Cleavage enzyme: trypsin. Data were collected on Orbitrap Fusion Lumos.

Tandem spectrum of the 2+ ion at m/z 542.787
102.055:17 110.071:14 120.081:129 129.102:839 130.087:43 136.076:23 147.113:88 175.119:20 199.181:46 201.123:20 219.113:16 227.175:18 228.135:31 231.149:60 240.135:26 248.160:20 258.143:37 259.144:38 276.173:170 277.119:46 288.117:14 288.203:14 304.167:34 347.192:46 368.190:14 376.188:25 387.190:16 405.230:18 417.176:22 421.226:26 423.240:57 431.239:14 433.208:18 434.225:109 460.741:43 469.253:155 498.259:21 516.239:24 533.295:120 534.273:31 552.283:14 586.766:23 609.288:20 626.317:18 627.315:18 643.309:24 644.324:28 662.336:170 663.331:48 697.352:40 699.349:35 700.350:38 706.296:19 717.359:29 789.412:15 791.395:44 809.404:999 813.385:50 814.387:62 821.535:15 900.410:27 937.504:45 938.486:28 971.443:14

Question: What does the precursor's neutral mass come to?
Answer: It comes to 1083.559 Da, via (m/z − 1.00728) × 2.

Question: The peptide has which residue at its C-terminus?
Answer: The residue is lysine (K).

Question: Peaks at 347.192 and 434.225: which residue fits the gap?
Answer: A residue mass of 87.032, that of serine (S), matches the observed gap of 87.033.

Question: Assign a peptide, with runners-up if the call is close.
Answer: FKFEVSAEK - near certain

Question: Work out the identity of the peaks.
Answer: 102.055 -> imm. E, 120.081 -> imm. F, 129.102 -> y1-H2O, 130.087 -> y1-NH3, 147.113 -> y1, 258.143 -> y2-H2O, 259.144 -> b2-NH3, 276.173 -> b2, 277.119 -> int(FE), 347.192 -> y3, 376.188 -> int(FEV), 387.190 -> int(EVSA), 405.230 -> b3-H2O, 423.240 -> b3, 434.225 -> y4, 460.741 -> y8-NH3^2, 469.253 -> y8^2, 533.295 -> y5, 534.273 -> precursor-NH3^2, 552.283 -> b4, 644.324 -> y6-H2O, 662.336 -> y6, 937.504 -> y8
Looks chimeric with: ANERIDNIAQSYTK, 3+, precursor 541.61. Ions: 248.160 -> y2, 498.259 -> y4, 626.317 -> y5, 697.352 -> y6, 813.385 -> b7